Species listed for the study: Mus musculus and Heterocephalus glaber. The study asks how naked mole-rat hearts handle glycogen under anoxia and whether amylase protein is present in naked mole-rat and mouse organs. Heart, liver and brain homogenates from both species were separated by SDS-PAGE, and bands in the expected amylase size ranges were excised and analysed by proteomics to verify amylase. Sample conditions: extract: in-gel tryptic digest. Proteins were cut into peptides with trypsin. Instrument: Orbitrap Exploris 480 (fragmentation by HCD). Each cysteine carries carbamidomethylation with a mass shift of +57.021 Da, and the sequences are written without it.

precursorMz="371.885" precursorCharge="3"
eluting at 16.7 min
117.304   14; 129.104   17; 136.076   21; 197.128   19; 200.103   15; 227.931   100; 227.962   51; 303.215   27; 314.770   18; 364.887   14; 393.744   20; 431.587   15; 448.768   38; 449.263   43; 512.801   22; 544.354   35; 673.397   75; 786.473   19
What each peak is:
  303.215 y2 +RK
  544.354 y4 +QI
  673.397 y5 +E
  786.473 y6 +L
  393.744 y6(2+)
  200.103 b2 +AQ
  129.104 y1-H2O
  448.768 y7-H2O(2+)
  449.263 y7-NH3(2+)
  512.801 y8-H2O(2+)
Match: AQQLEQIRK (99%)
Theoretical neutral mass: 1112.6302 Da; Backbone bonds with an ion: 5 of 8; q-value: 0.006; Residues the ladder does not order: A1-Q2, Q6-I7, R8-K9